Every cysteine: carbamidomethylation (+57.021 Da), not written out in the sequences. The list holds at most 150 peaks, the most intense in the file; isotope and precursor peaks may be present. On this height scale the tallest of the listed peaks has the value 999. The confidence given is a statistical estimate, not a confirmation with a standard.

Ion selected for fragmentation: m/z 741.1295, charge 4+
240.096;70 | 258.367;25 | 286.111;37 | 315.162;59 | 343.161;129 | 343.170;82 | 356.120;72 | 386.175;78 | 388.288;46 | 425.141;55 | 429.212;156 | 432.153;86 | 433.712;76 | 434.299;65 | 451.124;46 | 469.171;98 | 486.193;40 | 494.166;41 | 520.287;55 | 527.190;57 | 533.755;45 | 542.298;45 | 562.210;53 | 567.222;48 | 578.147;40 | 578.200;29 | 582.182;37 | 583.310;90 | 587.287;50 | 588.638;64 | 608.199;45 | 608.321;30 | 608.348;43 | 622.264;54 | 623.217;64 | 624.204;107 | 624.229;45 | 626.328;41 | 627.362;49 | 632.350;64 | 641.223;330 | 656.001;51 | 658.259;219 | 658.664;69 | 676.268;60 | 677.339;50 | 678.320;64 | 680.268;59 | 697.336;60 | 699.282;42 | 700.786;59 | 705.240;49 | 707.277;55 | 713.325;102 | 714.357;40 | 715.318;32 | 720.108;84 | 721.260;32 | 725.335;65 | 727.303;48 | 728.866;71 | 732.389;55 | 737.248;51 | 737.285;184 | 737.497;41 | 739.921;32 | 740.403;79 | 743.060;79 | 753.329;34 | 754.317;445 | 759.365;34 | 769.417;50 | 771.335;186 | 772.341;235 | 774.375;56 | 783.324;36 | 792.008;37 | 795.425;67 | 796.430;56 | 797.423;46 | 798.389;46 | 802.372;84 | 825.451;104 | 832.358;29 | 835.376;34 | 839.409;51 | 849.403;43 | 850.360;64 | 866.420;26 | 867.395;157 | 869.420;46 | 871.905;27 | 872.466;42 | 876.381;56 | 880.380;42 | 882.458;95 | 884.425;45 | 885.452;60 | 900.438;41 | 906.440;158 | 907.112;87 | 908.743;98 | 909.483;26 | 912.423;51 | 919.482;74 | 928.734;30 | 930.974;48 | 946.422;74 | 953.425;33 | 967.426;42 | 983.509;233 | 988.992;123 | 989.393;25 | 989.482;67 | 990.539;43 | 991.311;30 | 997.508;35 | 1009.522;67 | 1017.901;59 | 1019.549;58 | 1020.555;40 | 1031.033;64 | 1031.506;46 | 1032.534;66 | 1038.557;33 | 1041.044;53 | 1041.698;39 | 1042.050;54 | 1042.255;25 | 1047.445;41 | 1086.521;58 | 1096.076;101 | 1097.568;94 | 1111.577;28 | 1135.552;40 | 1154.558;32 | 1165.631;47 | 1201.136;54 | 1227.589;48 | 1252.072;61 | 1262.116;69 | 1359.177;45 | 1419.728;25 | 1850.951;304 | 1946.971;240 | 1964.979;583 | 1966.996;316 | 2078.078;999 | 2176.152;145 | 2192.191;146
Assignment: GNSNNGNILINSNNGEALKELYEDKIK
How sure: 90%
Formula: C125H205N37O46
Calculated monoisotopic mass: 2960.4839 Da
Intensity explained: 39%
Bonds covered: 11 of 26
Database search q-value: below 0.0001
Protein: Transcriptional regulator, XRE family (Fjoh_4208, A5FC55)
Position in protein: 80-106
Organism: Flavobacterium johnsoniae
Stretches of unproven order: G1-N7, N14-L18, K19-L21, E23-D24, K25-K27
Peak labels: {"286.111": "int NNG", "315.162": "int INS", "356.120": "b4-NH3+", "388.288": "y3+", "469.171": "b5-H2O+", "527.190": "b6-NH3+", "588.638": "y15+++", "632.350": "y5+", "641.223": "b7-NH3+", "658.259": "b7+", "753.329": "b8-H2O+", "754.317": "b8-NH3+", "771.335": "b8+", "795.425": "y6+", "796.430": "y6+ isotope", "825.451": "y14++", "866.420": "b9-H2O+", "867.395": "b9-NH3+", "882.458": "y15++", "884.425": "b9+", "997.508": "b10+", "1019.549": "y8-H2O+", "1020.555": "y8-H2O+ isotope", "1031.033": "y18-NH3++", "1096.076": "y19++", "1165.631": "y9+", "1201.136": "y21-NH3++", "1850.951": "y16+", "1946.971": "y17-H2O+", "1964.979": "y17+", "2078.078": "y18+"}

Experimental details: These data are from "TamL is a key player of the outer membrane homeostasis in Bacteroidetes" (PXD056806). The biological source of the sample is Flavobacterium johnsoniae. Experimental condition: medium: CYE medium. The peptides result from digestion with trypsin. The mass spectrometer used for acquisition was timsTOF Pro.